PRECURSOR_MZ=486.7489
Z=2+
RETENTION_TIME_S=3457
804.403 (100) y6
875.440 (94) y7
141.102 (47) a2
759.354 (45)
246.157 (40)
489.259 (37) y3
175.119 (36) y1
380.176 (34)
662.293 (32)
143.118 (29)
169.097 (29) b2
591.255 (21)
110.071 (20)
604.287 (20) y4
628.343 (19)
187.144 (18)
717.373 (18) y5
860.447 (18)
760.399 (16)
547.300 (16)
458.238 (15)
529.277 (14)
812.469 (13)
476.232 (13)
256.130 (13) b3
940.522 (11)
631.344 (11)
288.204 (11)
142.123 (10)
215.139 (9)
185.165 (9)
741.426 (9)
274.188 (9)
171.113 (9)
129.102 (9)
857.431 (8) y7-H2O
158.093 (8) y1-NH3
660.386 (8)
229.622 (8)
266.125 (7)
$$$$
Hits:
* PASLDQWR (confidence 99%)
Modified residues: none
Intensity explained: 46%
Bond coverage: 6 of 7
Protein's organism: Mycobacterium tuberculosis
Order taken from the database: Q6-W7

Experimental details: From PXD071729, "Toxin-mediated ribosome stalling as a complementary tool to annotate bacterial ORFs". The sample comes from Mycobacterium tuberculosis H37Rv. Proteins were digested with trypsin. The mass spectrometer used for acquisition was Orbitrap Eclipse.